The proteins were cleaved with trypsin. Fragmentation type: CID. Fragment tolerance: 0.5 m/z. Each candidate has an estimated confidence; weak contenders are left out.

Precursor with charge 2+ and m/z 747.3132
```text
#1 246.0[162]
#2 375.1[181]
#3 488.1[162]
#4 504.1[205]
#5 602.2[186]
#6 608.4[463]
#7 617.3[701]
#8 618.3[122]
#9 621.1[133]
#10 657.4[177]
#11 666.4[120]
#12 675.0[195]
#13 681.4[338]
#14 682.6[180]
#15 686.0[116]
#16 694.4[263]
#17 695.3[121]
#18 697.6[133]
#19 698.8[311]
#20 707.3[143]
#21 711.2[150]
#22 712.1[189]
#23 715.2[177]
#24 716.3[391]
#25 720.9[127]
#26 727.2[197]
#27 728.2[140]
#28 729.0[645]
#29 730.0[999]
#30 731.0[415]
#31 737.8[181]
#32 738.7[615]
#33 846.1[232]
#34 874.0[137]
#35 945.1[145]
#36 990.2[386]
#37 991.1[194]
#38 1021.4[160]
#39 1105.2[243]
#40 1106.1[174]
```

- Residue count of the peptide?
  13 residues long.

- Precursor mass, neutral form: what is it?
  The neutral mass is 1492.612 Da, from (m/z − 1.00728) × 2.

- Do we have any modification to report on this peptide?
  Modifications to report: none.

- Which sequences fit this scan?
  MEQDGSDENLEAR
Conf.: high, 99%

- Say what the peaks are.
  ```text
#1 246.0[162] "y(2)"
#2 375.1[181] "y(3)"
#3 488.1[162] "y(4)"
#4 504.1[205] "b(4)"
#5 602.2[186] "y(5)"
#6 608.4[463] "unknown"
#7 617.3[701] "y(11)(2+)"
#8 618.3[122] "unknown"
#9 621.1[133] "unknown"
#10 657.4[177] "unknown"
#11 666.4[120] "unknown"
#12 675.0[195] "unknown"
#13 681.4[338] "y(12)(2+)"
#14 682.6[180] "unknown"
#15 686.0[116] "unknown"
#16 694.4[263] "unknown"
#17 695.3[121] "unknown"
#18 697.6[133] "unknown"
#19 698.8[311] "unknown"
#20 707.3[143] "unknown"
#21 711.2[150] "unknown"
#22 712.1[189] "unknown"
#23 715.2[177] "unknown"
#24 716.3[391] "unknown"
#25 720.9[127] "unknown"
#26 727.2[197] "unknown"
#27 728.2[140] "unknown"
#28 729.0[645] "unknown"
#29 730.0[999] "unknown"
#30 731.0[415] "unknown"
#31 737.8[181] "unknown"
#32 738.7[615] "unknown"
#33 846.1[232] "y(7)"
#34 874.0[137] "b(8)-18"
#35 945.1[145] "unknown"
#36 990.2[386] "y(9)"
#37 991.1[194] "y(9) M+1"
#38 1021.4[160] "unknown"
#39 1105.2[243] "y(10)"
#40 1106.1[174] "y(10) M+1"
```

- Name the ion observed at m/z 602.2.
  For m/z 602.2, the assignment is y(5): the last 5 residues (NLEAR), charge 1+.